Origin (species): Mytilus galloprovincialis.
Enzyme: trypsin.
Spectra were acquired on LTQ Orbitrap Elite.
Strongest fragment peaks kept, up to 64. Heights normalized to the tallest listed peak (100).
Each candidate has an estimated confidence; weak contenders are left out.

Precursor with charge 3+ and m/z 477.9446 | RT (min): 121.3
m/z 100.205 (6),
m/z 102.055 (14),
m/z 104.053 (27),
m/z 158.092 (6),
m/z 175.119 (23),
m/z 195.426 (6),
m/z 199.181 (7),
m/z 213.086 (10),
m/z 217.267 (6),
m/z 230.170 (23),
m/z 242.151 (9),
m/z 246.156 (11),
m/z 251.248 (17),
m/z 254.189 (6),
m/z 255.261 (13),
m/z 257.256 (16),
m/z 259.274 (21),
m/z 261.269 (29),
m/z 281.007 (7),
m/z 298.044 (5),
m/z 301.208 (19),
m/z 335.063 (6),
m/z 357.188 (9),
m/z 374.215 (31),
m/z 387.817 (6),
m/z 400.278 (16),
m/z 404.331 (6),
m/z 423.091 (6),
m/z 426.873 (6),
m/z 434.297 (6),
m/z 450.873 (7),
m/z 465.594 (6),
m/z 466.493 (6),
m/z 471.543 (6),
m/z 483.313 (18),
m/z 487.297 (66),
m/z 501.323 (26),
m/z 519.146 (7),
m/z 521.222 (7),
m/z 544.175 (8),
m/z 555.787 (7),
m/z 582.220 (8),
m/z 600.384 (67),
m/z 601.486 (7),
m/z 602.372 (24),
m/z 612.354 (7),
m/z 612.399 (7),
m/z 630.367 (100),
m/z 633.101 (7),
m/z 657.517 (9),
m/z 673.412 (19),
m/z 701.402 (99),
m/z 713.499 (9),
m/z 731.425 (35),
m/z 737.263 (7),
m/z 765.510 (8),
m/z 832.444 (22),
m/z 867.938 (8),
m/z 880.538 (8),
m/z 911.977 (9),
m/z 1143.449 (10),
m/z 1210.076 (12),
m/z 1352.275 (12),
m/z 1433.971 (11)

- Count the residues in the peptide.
  11 residues in total.

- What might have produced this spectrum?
  [+229.1629]-AVTEAMLIQAR - confident

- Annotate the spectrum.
  imm E: 102.055
imm M: 104.053
y1-NH3: 158.092
y1: 175.119
tag ion: 230.170
IQ internal: 242.151
y2: 246.156
b1: 301.208
y3-NH3: 357.188
y3: 374.215
b2: 400.278
b3-H2O: 483.313
y4: 487.297
b3: 501.323
y5: 600.384
a4: 602.372
b4-H2O: 612.354
b4: 630.367
a5: 673.412
b5: 701.402
y6: 731.425
b6: 832.444

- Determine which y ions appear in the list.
  y1, y2, y3, y4, y5 and y6.

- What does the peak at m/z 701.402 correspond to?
  m/z 701.402, ion b5, the first 5 residues (AVTEA), charge 1+.

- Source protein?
  Cilia- and flagella-associated protein 45 (MGAL_10B036346, A0A8B6EZW6), residues 424 to 434.

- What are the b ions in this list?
  b1, b2, b3, b4, b5 and b6.